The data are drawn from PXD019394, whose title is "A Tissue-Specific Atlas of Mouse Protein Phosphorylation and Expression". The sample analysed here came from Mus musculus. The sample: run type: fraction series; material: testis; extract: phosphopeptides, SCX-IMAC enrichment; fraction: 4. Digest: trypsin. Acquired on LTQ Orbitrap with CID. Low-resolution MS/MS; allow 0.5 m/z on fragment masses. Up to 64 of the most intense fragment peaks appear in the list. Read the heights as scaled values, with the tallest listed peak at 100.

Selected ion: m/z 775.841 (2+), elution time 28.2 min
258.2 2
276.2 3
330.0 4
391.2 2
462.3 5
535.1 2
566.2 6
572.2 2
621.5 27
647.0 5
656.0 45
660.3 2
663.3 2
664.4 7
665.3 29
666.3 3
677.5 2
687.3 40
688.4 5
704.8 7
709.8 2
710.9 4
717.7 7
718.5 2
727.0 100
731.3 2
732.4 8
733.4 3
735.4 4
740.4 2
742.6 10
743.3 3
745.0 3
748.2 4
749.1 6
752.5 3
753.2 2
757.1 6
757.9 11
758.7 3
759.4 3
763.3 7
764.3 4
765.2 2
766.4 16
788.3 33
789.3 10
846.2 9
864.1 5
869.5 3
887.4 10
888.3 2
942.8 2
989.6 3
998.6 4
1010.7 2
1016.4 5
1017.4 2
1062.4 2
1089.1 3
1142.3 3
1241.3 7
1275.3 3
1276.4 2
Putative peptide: AAS[Phospho]PQEVTPQADEK (prob. 0.99)
Elemental formula: C61H100N17O28P; Monoisotopic mass: 1549.6661 Da; Intensity explained: 73%; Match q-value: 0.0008; Protein's organism: Mus musculus
Annotated peaks:
m/z 258.2: y2-H2O
m/z 276.2: y2
m/z 391.2: y3
m/z 462.3: y4
m/z 535.1: b5
m/z 566.2: b6-H3PO4
m/z 572.2: y5-H2O
m/z 621.5: y11++
m/z 656.0: y12-H3PO4++
m/z 665.3: b7-H3PO4
m/z 666.3: b7-H3PO4 iso1
m/z 687.3: y6
m/z 688.4: y6 iso1
m/z 704.8: y12++
m/z 727.0: precursor-H3PO4++
m/z 763.3: b7
m/z 764.3: b7 iso1
m/z 766.4: b8-H3PO4
m/z 788.3: y7
m/z 789.3: y7 iso1
m/z 846.2: b8-H2O
m/z 869.5: y8-H2O
m/z 887.4: y8
m/z 888.3: y8 iso1
m/z 998.6: y9-H2O
m/z 1016.4: y9
m/z 1017.4: y9 iso1
m/z 1062.4: b11-H3PO4